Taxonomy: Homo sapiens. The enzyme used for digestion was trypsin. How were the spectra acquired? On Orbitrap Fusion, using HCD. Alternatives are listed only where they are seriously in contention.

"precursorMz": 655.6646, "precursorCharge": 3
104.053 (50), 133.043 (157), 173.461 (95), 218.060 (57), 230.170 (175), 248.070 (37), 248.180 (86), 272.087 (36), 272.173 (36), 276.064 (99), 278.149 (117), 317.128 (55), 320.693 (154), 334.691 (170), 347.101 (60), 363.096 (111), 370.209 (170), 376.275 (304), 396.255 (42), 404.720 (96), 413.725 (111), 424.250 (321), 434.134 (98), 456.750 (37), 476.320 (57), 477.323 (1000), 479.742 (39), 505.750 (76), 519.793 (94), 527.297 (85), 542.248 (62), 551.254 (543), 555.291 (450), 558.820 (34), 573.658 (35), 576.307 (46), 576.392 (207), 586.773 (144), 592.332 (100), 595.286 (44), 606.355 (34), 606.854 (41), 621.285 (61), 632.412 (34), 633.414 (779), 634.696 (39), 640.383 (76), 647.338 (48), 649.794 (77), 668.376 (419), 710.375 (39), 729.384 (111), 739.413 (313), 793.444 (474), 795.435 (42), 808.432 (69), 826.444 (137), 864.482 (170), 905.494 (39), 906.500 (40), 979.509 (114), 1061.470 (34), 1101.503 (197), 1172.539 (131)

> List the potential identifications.
(+229.16)-GHMIASC(+57.02)DAC(+57.02)GVTK(+229.16) - high

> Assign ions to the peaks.
477.323 y2 | 633.414 y4 | 551.254 b8^2 | 793.444 y5 | 555.291 b3 | 668.376 b4 | 424.250 b2 | 739.413 b5 | 376.275 y1 | 576.392 y3 | 1101.503 b8 | 230.170 whole tag | 334.691 b4^2 | 864.482 y6 | 370.209 b5^2 | 133.043 Imm-C(cam) | 586.773 b9^2 | 826.444 b6 | 1172.539 b9 | 278.149 b3^2 | 979.509 y7 | 363.096 internal SC(+57.02)D | 413.725 b6^2 | 276.064 internal C(+57.02)D | 434.134 internal ASC(+57.02)D | 404.720 b6-H2O^2 | 527.297 a3 | 640.383 a4 | 808.432 b6-H2O | 542.248 b8-H2O^2 | 347.101 internal C(+57.02)DA | 218.060 internal C(+57.02)G | 317.128 internal C(+57.02)GV | 104.053 Imm-M | 396.255 a2 | 248.070 internal SC(+57.02)

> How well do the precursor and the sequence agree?
The mass error is +1.8 ppm, as the calculated m/z is 655.6634.

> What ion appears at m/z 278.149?
The ion b3^2 accounts for m/z 278.149: the first 3 residues (GHM), charge 2+.